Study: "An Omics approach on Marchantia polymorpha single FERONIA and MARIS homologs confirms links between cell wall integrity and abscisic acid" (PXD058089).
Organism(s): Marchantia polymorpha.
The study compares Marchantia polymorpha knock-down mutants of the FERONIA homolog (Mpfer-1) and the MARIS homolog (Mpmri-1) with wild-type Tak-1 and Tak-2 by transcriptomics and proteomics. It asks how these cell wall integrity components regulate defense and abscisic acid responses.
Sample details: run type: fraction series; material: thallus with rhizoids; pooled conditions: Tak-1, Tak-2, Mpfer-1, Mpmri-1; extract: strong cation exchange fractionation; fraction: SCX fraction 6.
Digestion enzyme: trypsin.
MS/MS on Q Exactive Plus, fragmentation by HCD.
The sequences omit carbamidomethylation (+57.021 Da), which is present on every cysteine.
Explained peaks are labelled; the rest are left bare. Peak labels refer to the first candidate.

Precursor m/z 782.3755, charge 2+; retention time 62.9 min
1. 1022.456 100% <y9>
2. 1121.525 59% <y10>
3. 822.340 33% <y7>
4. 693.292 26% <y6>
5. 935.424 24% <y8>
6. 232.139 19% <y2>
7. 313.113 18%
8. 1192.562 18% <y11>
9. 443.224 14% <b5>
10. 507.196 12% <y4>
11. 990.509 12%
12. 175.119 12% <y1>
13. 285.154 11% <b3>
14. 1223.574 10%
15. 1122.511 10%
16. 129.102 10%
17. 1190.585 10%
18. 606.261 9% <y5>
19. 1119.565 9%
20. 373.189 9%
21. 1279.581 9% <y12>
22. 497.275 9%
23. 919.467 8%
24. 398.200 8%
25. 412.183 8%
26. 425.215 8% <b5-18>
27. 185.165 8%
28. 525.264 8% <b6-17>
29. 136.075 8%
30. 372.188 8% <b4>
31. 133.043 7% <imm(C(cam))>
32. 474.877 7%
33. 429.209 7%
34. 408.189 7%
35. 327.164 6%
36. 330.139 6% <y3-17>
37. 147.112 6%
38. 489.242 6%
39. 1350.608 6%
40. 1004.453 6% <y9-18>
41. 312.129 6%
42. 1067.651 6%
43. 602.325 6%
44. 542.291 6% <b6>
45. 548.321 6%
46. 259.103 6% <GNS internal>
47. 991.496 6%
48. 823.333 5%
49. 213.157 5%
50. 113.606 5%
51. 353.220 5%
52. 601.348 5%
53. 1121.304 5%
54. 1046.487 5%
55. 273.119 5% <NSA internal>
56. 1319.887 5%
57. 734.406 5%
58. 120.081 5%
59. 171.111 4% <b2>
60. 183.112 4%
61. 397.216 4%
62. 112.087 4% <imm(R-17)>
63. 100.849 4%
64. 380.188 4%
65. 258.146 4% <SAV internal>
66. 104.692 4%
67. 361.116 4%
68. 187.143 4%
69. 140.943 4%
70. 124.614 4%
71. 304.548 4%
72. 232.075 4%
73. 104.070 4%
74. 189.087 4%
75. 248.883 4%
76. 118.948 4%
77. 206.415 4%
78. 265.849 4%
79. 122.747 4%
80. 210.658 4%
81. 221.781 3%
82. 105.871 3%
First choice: LGNSAVSLESVCDGR
ID confidence: 0.99
Other possibilities: nothing close
From protein: C2 domain-containing protein (AXG93_1783s1160, A0A176VCT9); Residues: 228-242; Organism: Marchantia polymorpha; Residues whose order the peaks leave open: L1-G2, C12-D13